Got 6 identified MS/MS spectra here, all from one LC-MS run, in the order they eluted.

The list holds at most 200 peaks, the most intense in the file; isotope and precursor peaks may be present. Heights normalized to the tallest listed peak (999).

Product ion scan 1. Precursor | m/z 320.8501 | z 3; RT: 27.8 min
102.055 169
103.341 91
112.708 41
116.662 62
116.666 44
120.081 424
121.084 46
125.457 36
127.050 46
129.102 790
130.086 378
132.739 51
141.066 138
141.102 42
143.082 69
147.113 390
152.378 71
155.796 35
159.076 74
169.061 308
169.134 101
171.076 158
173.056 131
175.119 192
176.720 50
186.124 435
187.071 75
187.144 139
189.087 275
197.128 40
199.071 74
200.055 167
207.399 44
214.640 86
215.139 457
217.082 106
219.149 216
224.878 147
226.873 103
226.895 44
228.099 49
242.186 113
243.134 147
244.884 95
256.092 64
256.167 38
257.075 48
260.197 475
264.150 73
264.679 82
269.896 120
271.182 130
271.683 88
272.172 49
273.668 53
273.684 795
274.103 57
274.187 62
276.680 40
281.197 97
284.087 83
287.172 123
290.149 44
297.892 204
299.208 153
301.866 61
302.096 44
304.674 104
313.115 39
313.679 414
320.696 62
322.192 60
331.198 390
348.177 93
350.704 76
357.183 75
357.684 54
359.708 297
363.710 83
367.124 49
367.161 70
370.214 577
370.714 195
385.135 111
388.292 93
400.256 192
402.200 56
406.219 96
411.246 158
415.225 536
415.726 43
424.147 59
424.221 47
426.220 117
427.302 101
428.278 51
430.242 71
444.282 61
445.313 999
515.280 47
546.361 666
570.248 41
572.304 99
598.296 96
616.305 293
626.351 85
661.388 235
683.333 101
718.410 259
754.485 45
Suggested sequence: IEGN(+0.98)TGKIK [0.99]
Theoretical neutral mass: 959.5288 Da; Bonds covered: 7 of 8; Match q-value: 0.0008
Fragment matches:
y_1: 147.113
y_2: 260.197
y_3: 388.292
y_4: 445.313
y_5: 546.361
y_5++: 273.684
y_6: 661.388
y_6++: 331.198
y_7: 718.410
y_7++: 359.708
b_2: 243.134
y_1-H2O: 129.102
y_1-NH3: 130.086
y_2-H2O: 242.186
y_4-H2O: 427.302
y_5-H2O++: 264.679
y_7-H2O++: 350.704
y_8-H2O++: 415.225
b_7-H2O: 683.333
a_2: 215.139
int. GN(+0.98)T-H2O: 256.092
int. GN(+0.98)T: 274.103
int. EGN(+0.98)-H2O: 284.087
int. TGK: 287.172
int. GKI: 299.208
int. EGN(+0.98): 302.096
int. TGKI: 400.256
int. N(+0.98)TGK: 402.200
E immonium: 102.055
y_5++ isotope: 274.187
y_8-H2O++ isotope: 415.726

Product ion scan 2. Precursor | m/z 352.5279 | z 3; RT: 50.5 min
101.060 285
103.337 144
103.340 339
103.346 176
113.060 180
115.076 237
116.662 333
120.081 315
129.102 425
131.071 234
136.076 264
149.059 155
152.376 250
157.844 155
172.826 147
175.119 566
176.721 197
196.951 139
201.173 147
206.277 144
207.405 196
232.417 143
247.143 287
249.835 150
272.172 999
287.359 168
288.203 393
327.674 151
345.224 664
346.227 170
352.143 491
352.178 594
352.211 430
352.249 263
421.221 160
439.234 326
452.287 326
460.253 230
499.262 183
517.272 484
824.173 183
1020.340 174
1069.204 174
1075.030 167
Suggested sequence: KFYVGDGIR selected as M+1 [0.99]
Theoretical neutral mass: 1053.5607 Da; Bonds covered: 6 of 8; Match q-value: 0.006
Fragment matches:
y_1: 175.119
y_2: 288.203
y_3: 345.224
y_4: 460.253
y_5: 517.272
b_3: 439.234
y_5-H2O: 499.262
b_3-H2O: 421.221
F immonium: 120.081
Y immonium: 136.076
y_3 isotope: 346.227

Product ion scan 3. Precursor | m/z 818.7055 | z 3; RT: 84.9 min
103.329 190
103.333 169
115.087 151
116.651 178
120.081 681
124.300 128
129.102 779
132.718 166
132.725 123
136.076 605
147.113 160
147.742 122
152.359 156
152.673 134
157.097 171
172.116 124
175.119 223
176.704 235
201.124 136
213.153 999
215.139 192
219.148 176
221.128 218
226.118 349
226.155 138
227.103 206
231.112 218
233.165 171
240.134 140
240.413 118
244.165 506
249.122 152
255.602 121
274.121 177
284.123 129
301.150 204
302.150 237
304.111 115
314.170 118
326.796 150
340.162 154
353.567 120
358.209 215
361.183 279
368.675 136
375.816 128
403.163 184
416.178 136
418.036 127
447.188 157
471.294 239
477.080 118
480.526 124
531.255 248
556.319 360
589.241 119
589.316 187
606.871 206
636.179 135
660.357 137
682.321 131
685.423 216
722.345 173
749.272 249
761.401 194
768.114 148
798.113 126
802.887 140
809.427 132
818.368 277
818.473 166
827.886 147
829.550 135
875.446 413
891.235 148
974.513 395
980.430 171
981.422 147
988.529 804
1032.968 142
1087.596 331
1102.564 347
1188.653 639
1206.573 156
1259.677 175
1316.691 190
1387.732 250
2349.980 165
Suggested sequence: LC(+57.02)EWC(+57.02)PQNTYQN(+0.98)SSTILNPK [0.90]
Theoretical neutral mass: 2453.0991 Da; Bonds covered: 11 of 19
Fragment matches:
y_1: 147.113
y_2: 244.165
y_3: 358.209
y_4: 471.294
y_6: 685.423
y_9: 974.513
y_10: 1102.564
b_2: 274.121
b_3: 403.163
b_4: 589.241
b_5: 749.272
y_1-H2O: 129.102
y_2-H2O: 226.155
Y immonium: 136.076

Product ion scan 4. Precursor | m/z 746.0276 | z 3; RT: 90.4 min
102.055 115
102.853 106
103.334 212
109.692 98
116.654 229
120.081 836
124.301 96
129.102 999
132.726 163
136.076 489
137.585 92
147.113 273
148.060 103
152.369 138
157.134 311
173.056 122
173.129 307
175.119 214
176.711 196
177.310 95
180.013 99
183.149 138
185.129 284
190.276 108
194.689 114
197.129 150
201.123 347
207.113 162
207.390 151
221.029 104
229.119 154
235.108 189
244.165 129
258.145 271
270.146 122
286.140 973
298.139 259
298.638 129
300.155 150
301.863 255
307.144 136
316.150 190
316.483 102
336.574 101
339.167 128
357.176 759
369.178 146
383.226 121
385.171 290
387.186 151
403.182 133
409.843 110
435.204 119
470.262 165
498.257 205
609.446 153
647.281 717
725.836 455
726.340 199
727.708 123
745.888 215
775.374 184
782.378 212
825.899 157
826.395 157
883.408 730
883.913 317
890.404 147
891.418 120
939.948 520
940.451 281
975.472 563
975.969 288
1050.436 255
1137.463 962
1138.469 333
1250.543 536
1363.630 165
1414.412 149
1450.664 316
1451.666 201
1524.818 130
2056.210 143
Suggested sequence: GDIAIDSISLLSC(+57.02)DKPDQC(+57.02)K selected as M+1 [0.99]
Theoretical neutral mass: 2234.0559 Da; Bonds covered: 17 of 19; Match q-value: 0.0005
Fragment matches:
y_1: 147.113
y_2: 307.144
y_3: 435.204
y_5: 647.281
y_6: 775.374
y_7: 890.404
y_8: 1050.436
y_9: 1137.463
y_10: 1250.543
y_11: 1363.630
y_12: 1450.664
y_12++: 725.836
y_13++: 782.378
y_14++: 825.899
y_15++: 883.408
y_16++: 939.948
y_17++: 975.472
b_2: 173.056
b_3: 286.140
b_4: 357.176
b_5: 470.262
y_1-H2O: 129.102
b_4-H2O: 339.167
a_3: 258.145
int. IA-CO: 157.134
int. SI-CO: 173.129
int. IA: 185.129
int. SI: 201.123
int. DI: 229.119
int. IDS-H2O: 298.139
int. DIA: 300.155
int. IDS: 316.150
int. AIDS: 387.186
int. DSIS: 403.182
y_12++ isotope: 726.340
y_14++ isotope: 826.395
y_15++ isotope: 883.913
y_16++ isotope: 940.451
y_17++ isotope: 975.969
y_9 isotope: 1138.469
y_12 isotope: 1451.666

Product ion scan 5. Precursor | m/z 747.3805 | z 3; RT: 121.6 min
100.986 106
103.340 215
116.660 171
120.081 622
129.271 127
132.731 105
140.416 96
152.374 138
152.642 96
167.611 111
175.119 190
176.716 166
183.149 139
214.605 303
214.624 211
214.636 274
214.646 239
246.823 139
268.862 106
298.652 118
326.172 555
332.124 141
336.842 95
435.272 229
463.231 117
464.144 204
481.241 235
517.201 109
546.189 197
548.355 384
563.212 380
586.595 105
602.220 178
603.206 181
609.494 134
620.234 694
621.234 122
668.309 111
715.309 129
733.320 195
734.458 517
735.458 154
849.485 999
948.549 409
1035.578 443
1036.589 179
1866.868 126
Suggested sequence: QPSC(+47.98)VGLPLDFSVDSVLFLR [0.85]
Theoretical neutral mass: 2239.1195 Da; Bonds covered: 11 of 19; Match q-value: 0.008
Fragment matches:
y_1: 175.119
y_3: 435.272
y_4: 548.355
y_6: 734.458
y_7: 849.485
y_8: 948.549
y_9: 1035.578
b_4: 464.144
b_5: 563.212
b_6: 620.234
b_7: 733.320
b_5-NH3: 546.189
b_6-H2O: 602.220
b_6-NH3: 603.206
b_7-H2O: 715.309
int. PLD: 326.172
F immonium: 120.081
b_6 isotope: 621.234
y_6 isotope: 735.458
y_9 isotope: 1036.589

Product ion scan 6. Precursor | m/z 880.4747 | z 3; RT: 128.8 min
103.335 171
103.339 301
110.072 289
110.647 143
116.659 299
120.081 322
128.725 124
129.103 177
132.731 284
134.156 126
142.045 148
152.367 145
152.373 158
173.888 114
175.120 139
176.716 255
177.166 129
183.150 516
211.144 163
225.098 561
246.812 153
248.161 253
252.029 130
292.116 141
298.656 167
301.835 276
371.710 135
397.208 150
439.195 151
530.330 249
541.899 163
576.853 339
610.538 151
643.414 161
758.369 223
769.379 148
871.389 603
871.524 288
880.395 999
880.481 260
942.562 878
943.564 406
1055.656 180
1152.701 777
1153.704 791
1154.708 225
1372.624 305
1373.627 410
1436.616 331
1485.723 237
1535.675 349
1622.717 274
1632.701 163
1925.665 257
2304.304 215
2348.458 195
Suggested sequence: LKDLEWLEDDDIPIADLIELLR selected as M+2 [0.90]
Theoretical neutral mass: 2636.3949 Da; Bonds covered: 8 of 21; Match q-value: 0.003
Fragment matches:
y_1: 175.120
y_4: 530.330
y_5: 643.414
y_7: 871.524
y_8: 942.562
y_9: 1055.656
y_10: 1152.701
y_10++: 576.853
b_11: 1372.624
b_12: 1485.723
int. PIAD: 397.208
y_8 isotope: 943.564
y_10 isotope: 1153.704
y_10 2nd isotope: 1154.708
b_11 isotope: 1373.627

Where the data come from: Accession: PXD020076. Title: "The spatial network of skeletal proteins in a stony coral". Sample: Stylophora pistillata. Bleached skeletal powder cross-linked with BS3 (5 or 10 mM), decalcified in 0.5 M EDTA into soluble and insoluble fractions, SDS-PAGE stacked, in-gel trypsin digestion; C18 reversed-phase LC-MS/MS on Q Exactive HF, cross-link search. Sample details: material: skeleton (cleaned skeletal powder); treatment: BS3 cross-linking; extract: EDTA-soluble skeletal organic matrix. The protease here was trypsin. MS/MS acquired on Q Exactive HF.